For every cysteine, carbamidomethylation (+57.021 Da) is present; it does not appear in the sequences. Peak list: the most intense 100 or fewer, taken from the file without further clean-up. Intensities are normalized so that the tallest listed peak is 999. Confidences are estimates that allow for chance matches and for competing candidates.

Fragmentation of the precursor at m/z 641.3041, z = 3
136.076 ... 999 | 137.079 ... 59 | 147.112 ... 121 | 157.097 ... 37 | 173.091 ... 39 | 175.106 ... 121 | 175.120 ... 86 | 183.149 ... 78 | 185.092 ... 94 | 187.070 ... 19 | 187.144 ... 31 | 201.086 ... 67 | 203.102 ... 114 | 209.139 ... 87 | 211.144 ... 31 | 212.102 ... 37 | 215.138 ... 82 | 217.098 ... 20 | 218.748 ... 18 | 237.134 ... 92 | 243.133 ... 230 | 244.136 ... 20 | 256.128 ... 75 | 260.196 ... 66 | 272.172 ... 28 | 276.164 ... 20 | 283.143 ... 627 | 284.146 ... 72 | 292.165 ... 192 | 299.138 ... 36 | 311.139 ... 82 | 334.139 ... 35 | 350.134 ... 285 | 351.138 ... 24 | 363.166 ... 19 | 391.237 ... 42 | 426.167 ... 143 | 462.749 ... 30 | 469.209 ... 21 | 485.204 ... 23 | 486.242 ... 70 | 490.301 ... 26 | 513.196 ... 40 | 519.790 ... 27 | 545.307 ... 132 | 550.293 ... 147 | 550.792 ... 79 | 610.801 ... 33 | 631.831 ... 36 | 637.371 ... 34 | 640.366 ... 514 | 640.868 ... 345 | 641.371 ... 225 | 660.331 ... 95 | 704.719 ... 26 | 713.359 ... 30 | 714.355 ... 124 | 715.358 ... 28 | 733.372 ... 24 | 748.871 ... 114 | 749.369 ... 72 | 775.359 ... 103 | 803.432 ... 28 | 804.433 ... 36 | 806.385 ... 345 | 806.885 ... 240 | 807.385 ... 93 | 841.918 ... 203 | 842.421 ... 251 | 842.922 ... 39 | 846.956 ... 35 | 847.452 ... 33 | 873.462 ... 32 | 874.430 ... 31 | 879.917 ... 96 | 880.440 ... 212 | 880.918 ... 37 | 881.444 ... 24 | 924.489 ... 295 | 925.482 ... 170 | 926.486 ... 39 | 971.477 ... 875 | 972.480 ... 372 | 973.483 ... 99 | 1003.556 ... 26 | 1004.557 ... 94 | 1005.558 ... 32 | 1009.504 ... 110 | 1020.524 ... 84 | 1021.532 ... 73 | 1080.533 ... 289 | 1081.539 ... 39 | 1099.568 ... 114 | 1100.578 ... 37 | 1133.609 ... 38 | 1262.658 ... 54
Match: YFDAYYKPVDDLQER
Conf.: 0.99
Mods: none
Error: +0.6 ppm
Explained intensity: 53%
From protein: Endoplasmic reticulum-Golgi intermediate compartment protein 3 (NEZAVI_LOCUS7225, A0A9P0H8H3)
Position in protein: 10-24
Organism: Nezara viridula
Precursor neutral mass: 1920.890 Da
Order taken from the database: L12-E14
Labelled peaks:
Y immonium	136.08
Y immonium 13C	137.08
y1+	175.12
int DA	187.07
a2+	283.14
a2+ 13C	284.15
int YK	292.17
b2+	311.14
int FDA	334.14
int DAY	350.13
int DAY 13C	351.14
b3+	426.17
y8++	486.24
int DAYY	513.20
y4+	545.31
y9++	550.29
y9++ 13C	550.79
y10++	631.83
y5+	660.33
y11++	713.36
y12++	748.87
y12++ 13C	749.37
y6+	775.36
y13++	806.39
y13++ 13C	806.89
y13++ 13C2	807.39
y7+	874.43
y14++	879.92
y8+	971.48
y8+ 13C	972.48
y8+ 13C2	973.48
y9+	1099.57
y9+ 13C	1100.58
y10+	1262.66

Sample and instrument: Organism(s): Nezara viridula. Conditions of this sample: material: salivary glands; sex and stage: mature female; extract: soluble protein extract, trypsin digest. Proteins were cut into peptides with trypsin. The instrument was Q Exactive Plus.